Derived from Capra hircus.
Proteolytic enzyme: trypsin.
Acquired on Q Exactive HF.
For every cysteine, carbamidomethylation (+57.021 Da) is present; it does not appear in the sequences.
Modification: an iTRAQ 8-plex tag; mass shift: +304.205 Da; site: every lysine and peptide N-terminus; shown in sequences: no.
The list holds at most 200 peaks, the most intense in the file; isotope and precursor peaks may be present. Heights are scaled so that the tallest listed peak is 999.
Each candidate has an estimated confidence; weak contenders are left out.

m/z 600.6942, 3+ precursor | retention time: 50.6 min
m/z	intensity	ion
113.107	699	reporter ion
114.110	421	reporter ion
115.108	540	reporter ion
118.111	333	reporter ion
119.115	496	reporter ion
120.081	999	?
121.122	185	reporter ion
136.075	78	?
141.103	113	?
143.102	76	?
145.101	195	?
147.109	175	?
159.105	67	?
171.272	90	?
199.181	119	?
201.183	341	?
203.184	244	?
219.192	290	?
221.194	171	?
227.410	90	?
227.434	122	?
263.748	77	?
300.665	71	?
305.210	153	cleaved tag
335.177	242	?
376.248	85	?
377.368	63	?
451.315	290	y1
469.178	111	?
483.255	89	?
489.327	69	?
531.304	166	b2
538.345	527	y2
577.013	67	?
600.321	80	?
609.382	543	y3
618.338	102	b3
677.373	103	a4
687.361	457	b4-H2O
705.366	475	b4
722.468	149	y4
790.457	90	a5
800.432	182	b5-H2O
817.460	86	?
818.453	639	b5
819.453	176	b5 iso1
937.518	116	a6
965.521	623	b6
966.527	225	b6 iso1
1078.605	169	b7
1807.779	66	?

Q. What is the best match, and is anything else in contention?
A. PESSLFIIASK (very high)

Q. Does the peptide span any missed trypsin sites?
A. None.

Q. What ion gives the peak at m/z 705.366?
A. Peak at m/z 705.366, assigned b4: the first 4 residues (PESS), charge 1+.

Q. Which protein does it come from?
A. Glucose-6-phosphate isomerase (A0A8C2RAT8), residues 209 to 219 (other genes whose proteins hold it: 6).